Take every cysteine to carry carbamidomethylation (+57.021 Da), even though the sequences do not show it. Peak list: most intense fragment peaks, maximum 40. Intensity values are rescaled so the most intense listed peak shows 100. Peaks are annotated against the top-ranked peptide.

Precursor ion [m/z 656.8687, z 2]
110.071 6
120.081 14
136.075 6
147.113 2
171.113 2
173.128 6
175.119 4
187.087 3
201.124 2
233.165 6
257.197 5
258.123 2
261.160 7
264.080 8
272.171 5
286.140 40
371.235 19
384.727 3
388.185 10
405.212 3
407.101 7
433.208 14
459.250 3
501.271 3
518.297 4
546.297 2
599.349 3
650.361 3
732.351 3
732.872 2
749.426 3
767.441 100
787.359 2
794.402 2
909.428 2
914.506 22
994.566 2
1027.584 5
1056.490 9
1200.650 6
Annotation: y1 = 175.119; y2 = 272.171; y3 = 371.235; y5 = 599.349; y7 = 767.441; y8 = 914.506; y9 = 1027.584; b2 = 171.113; b3 = 286.140; b5 = 546.297; y7-H2O = 749.426; a5 = 518.297; int. LF-CO = 233.165; int. LF = 261.160; int. GDLF = 433.208; imm. F = 120.081
Peptide candidates:
#1 IGDLFPALDVPR	99%
Formula: C61H97N15O17 | Precursor mass error: +3.2 ppm | Explained intensity: 71% | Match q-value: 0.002 | Precursor neutral mass: 1311.723 Da | Order not fixed by the main ion series: I1-G2, P6-A7, L8-D9

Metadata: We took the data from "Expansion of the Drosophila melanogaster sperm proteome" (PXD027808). Biological source: Drosophila melanogaster. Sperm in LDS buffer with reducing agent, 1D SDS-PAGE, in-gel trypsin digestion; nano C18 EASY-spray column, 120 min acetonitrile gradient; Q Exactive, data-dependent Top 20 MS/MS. The sample: strain: w1118; material: sperm from seminal vesicles; time: 7 days old; medium: cornmeal medium. Enzymatic digestion was performed using trypsin. Instrument of acquisition: Q Exactive.